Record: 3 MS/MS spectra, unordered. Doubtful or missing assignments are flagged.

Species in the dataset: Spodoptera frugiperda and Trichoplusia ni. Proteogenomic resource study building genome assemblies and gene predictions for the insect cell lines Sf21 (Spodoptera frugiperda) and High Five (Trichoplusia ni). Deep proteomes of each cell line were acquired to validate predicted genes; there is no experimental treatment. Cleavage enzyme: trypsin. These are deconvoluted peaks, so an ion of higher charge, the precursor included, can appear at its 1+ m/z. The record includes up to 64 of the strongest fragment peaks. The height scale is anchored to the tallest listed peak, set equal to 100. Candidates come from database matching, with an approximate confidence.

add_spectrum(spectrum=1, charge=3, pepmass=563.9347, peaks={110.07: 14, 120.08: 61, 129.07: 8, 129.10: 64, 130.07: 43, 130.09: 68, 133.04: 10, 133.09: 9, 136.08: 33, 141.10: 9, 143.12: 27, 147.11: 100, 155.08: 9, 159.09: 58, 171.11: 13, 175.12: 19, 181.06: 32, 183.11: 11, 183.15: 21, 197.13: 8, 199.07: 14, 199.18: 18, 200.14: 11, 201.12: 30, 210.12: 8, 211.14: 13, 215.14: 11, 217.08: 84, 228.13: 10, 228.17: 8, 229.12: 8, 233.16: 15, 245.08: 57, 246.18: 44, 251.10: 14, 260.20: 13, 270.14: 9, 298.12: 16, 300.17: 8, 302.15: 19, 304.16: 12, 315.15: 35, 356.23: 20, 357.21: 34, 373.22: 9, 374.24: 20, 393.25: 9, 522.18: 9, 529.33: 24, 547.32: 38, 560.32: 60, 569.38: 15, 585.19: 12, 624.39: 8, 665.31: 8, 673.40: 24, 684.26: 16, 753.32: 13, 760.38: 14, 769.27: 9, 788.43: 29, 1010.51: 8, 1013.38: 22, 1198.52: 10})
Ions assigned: no assignments
Ranked matches: no confident match

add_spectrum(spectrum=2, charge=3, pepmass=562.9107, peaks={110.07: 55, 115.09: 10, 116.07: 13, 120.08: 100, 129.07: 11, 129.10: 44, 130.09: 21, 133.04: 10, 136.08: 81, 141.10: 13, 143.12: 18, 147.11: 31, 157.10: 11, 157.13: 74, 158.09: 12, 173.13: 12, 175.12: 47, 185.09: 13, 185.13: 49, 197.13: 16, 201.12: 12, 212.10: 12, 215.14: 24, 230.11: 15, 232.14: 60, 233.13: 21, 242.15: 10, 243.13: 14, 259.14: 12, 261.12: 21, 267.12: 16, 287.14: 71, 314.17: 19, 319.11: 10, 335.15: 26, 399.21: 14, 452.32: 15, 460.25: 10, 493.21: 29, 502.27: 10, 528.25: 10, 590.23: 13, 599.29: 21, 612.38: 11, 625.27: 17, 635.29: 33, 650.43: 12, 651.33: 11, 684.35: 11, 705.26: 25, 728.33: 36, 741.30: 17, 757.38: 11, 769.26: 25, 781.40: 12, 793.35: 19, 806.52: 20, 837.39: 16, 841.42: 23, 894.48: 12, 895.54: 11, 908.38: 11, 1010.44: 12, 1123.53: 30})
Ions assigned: no assignments
Ranked matches: none found

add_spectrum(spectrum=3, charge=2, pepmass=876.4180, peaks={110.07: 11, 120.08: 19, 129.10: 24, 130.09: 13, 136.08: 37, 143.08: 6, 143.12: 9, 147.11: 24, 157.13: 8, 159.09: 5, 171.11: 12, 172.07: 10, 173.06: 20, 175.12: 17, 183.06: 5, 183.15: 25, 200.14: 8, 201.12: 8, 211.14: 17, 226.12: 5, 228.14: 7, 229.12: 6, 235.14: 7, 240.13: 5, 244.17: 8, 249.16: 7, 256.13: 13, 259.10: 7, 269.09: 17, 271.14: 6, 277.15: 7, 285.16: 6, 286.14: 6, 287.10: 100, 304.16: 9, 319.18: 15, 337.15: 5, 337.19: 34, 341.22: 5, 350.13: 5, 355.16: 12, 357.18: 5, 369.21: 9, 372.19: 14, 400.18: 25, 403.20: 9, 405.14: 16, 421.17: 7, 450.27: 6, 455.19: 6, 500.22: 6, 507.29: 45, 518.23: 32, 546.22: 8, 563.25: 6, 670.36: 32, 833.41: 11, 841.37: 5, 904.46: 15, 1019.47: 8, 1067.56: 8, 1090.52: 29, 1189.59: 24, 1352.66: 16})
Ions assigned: no assignments
Ranked matches: none found